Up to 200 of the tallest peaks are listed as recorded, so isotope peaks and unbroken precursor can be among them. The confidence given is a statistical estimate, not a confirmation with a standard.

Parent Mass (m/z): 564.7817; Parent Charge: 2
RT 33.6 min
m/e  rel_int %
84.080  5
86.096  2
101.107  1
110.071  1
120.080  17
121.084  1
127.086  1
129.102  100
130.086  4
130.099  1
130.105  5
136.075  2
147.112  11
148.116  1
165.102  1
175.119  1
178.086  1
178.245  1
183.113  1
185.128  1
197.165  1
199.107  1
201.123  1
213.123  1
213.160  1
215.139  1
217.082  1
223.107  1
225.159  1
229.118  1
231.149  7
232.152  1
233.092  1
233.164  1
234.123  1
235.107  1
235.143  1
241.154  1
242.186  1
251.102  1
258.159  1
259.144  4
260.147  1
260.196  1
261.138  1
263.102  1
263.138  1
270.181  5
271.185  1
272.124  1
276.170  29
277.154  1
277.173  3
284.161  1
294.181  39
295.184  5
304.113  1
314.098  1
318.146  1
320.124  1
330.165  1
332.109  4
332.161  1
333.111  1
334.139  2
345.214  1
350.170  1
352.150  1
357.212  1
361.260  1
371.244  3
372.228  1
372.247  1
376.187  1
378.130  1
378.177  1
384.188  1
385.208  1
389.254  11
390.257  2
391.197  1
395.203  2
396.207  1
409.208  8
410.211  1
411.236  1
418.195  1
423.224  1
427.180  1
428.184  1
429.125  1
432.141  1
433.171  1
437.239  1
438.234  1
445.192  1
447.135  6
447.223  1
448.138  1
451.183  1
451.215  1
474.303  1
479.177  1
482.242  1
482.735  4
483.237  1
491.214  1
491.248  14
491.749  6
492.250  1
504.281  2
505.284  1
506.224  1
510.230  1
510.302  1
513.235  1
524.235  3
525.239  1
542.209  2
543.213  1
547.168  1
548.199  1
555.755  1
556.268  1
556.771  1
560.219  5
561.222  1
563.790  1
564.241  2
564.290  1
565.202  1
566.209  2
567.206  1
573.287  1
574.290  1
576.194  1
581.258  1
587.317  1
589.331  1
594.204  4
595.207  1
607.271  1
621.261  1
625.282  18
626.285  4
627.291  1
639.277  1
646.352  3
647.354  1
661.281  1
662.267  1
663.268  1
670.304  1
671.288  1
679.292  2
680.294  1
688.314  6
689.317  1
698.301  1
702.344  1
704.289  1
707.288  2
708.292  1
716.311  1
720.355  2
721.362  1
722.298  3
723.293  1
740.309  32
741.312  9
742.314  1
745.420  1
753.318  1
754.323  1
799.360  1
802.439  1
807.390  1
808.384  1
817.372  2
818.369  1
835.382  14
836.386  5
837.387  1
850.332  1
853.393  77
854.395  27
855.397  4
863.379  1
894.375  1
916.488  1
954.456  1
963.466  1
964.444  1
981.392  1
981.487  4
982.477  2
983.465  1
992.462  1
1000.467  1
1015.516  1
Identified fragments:
y(1) +K	147.112
y(2) +F	294.181
y(3) +D	409.208
y(4) +D	524.235
y(5) +T	625.282
y(6) +D	740.309
y(7) +I	853.393
y(8) +K	981.487
y(8)²⁺	491.248
b(2) +FK	276.170
b(3) +I	389.254
b(4) +D	504.281
b(6) +TD	720.355
b(7) +D	835.382
b(7)²⁺	418.195
y(1)-H2O	129.102
y(1)-NH3	130.086
y(2)-NH3	277.154
y(3)-H2O	391.197
y(4)-H2O	506.224
y(5)-H2O	607.271
y(6)-H2O	722.298
y(8)-H2O²⁺	482.242
y(8)-NH3²⁺	482.735
b(2)-H2O	258.159
b(2)-NH3	259.144
b(3)-H2O	371.244
b(3)-NH3	372.228
b(5)-H2O	587.317
b(6)-H2O	702.344
b(7)-H2O	817.372
b(8)-H2O	964.444
a(3)	361.260
a(7)	807.390
precursor-NH3²⁺	556.268
internal ID-CO	201.123
internal DT	217.082
internal ID	229.118
internal DF-CO	235.107
internal KI	242.186
internal DF	263.102
internal DTD-H2O	314.098
internal IDT	330.165
internal DTD	332.109
internal KID	357.212
internal DDF	378.130
internal IDTD	445.192
internal DTDD	447.135
internal TDDF	479.177
imm K-NH3	84.080
imm L/I	86.096
imm K	101.107
imm F	120.080
imm F+i	121.084
y(1)-H2O+i	130.105
y(1)+i	148.116
b(2)-NH3+i	260.147
b(2)+i	277.173
y(2)+i	295.184
internal DTD+i	333.111
b(3)-H2O+i	372.247
b(3)+i	390.257
y(3)+i	410.211
internal DTDD+i	448.138
y(8)-NH3²⁺+i	483.237
y(8)²⁺+i	491.749
y(8)²⁺+2i	492.250
b(4)+i	505.284
y(4)+i	525.239
precursor-NH3²⁺+i	556.771
y(5)+i	626.285
y(5)+2i	627.291
b(6)+i	721.362
y(6)+i	741.312
y(6)+2i	742.314
b(7)-H2O+i	818.369
b(7)+i	836.386
b(7)+2i	837.387
y(7)+i	854.395
y(7)+2i	855.397
Assignment: FKIDTDDFK
Confidence in the match: 99%
PTMs: none; Molecular formula: C52H77N11O17; Intensity explained: 83%; Bonds covered: 8 of 8; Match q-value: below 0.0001; Observed mass: 1127.549 Da

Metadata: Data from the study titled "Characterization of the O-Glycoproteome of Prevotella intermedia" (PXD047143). Sampled organism(s): Prevotella intermedia ATCC 25611 = DSM 20706. Recorded for this sample: strain: ATCC 25611. The peptides come from proteins digested with trypsin. Mass spectrometer: Orbitrap Fusion Lumos.